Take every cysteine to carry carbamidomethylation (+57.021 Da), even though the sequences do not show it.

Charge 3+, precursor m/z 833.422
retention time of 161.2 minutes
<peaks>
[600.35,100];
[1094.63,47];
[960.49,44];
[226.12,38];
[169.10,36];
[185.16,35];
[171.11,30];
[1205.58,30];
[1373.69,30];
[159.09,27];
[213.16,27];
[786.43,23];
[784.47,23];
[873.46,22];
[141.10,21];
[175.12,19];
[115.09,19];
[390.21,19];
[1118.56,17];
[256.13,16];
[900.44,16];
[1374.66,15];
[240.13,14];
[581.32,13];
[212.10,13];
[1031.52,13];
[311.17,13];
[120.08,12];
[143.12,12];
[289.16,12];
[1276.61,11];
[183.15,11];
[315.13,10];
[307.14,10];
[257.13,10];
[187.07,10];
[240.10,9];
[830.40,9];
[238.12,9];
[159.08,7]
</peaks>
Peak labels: 175.12 is y1, 289.16 is y3, 390.21 is y4, 600.35 is y6, 786.43 is y7, 873.46 is y8, 960.49 is y9, 1031.52 is y10, 1118.56 is y11, 1205.58 is y12, 1276.61 is y13, 1373.69 is y14, 213.16 is b2, 900.44 is b9, 185.16 is a2, 141.10 is PA-CO internal, 159.08 is SA internal, 169.10 is PA internal, 187.07 is GE internal, 226.12 is PQ internal, 238.12 is PAS-H2O internal, 256.13 is PAS internal, 257.13 is QQ internal, 315.13 is GEQ internal, 159.09 is imm W
Ranked matches:
1. IVSAGEQQSPQPASSASSWPITGGR: confident
Modifications: none | Monoisotopic mass: 2497.2197 Da | Cleavages seen: 14 of 24 | From protein: Lethal giant larvae homologue 2 domain-containing protein (LLGL1, A0ABI8AGG3) | Protein positions: 506-530 | Protein's organism: Felis catus | Neutral mass: 2497.244 Da | Residues the ladder does not order: I1-V2, S3-S9, P10-Q11, P20-I21

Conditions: The material is from Felis catus. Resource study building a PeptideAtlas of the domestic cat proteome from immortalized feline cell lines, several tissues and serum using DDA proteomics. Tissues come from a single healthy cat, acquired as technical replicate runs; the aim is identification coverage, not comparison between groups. Experimental condition: material: brain tissue; health: healthy. Peptides were generated by digestion with trypsin. Mass spectrometer: Q Exactive HF. Fragmentation method: HCD.